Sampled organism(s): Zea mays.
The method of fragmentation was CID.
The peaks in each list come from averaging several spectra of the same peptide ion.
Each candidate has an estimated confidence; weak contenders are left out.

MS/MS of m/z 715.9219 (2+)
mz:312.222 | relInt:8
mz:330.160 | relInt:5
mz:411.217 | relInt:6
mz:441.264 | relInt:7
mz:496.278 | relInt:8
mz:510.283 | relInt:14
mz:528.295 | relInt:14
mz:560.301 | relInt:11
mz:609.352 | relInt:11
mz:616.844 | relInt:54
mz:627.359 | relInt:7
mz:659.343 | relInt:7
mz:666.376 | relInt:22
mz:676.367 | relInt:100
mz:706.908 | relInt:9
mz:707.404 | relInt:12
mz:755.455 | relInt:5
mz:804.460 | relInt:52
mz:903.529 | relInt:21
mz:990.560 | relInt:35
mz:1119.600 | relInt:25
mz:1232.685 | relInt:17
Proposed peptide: VVLESVKPYLQR (prob. 99%)
Formula: C66H111N17O18 | Calculated mass: 1429.8293 Da | Explained intensity: 97% | Bonds covered: 7 of 11 | Residues whose order the peaks leave open: P8-R12
Assigned peaks:
mz:312.222 | relInt:8 | ion:b3
mz:330.160 | relInt:5 | ion:internal LES
mz:411.217 | relInt:6 | ion:unassigned
mz:441.264 | relInt:7 | ion:b4
mz:496.278 | relInt:8 | ion:unassigned
mz:510.283 | relInt:14 | ion:b5-18
mz:528.295 | relInt:14 | ion:b5
mz:560.301 | relInt:11 | ion:y9^2
mz:609.352 | relInt:11 | ion:b6-18
mz:616.844 | relInt:54 | ion:y10^2
mz:627.359 | relInt:7 | ion:b6
mz:659.343 | relInt:7 | ion:y5-17
mz:666.376 | relInt:22 | ion:y11^2
mz:676.367 | relInt:100 | ion:y5
mz:706.908 | relInt:9 | ion:prec-18^2
mz:707.404 | relInt:12 | ion:prec-17^2
mz:755.455 | relInt:5 | ion:b7
mz:804.460 | relInt:52 | ion:y6
mz:903.529 | relInt:21 | ion:y7
mz:990.560 | relInt:35 | ion:y8
mz:1119.600 | relInt:25 | ion:y9
mz:1232.685 | relInt:17 | ion:y10